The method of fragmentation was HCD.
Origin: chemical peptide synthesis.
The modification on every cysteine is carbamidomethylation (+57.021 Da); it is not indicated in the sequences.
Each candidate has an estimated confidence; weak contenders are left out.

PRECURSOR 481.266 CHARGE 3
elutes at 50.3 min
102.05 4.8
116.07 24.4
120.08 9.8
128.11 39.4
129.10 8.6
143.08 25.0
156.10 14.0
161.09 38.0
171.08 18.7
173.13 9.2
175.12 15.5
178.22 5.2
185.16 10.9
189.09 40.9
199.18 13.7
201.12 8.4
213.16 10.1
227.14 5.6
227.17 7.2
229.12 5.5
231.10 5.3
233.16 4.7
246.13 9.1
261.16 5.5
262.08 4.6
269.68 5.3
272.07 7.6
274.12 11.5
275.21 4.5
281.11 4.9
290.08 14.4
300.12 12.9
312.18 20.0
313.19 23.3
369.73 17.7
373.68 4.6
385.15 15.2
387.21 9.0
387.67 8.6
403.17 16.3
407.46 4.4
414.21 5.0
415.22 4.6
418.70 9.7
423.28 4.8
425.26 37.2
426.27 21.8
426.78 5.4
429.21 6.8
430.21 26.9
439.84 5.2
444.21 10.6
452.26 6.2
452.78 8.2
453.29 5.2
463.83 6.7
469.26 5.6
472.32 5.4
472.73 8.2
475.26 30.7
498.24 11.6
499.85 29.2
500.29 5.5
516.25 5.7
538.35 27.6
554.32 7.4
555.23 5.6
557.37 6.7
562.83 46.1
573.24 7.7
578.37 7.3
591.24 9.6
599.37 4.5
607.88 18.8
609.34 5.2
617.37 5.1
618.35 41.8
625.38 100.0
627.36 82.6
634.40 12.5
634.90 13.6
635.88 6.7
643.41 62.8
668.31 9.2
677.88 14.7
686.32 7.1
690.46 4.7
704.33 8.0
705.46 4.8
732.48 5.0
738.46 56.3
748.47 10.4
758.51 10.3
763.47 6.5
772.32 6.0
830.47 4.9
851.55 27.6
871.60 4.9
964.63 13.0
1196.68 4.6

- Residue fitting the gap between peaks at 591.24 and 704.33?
  The observed gap, 113.09, agrees with the residue mass of leucine or isoleucine (L/I), 113.08.

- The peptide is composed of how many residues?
  12 residues.

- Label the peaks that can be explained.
  m/z 175.12: y1
m/z 312.18: y2
m/z 425.26: y3
m/z 538.35: y4
m/z 269.68: y4^2
m/z 625.38: y5
m/z 313.19: y5^2
m/z 738.46: y6
m/z 369.73: y6^2
m/z 851.55: y7
m/z 426.27: y7^2
m/z 964.63: y8
m/z 562.83: y9^2
m/z 627.36: y10^2
m/z 677.88: y11^2
m/z 452.26: y11^3
m/z 189.09: b2
m/z 591.24: b5
m/z 704.33: b6
m/z 554.32: y9-NH3^2
m/z 618.35: y10-H2O^2
m/z 171.08: b2-H2O
m/z 300.12: b3-H2O
m/z 573.24: b5-H2O
m/z 686.32: b6-H2O
m/z 161.09: a2
m/z 475.26: precursor-H2O^3
m/z 173.13: internal LS-CO
m/z 199.18: internal LL-CO
m/z 201.12: internal LS
m/z 227.17: internal LL
m/z 231.10: internal TE
m/z 246.13: internal CL-CO
m/z 262.08: internal EC-CO
m/z 272.07: internal EC-H2O
m/z 274.12: internal CL
m/z 290.08: internal EC
m/z 385.15: internal ECL-H2O
m/z 387.21: internal CLL
m/z 403.17: internal ECL
m/z 516.25: internal ECLL
m/z 102.05: E immonium

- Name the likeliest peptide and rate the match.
  1) STECLLLSLLHR (confidence 0.99)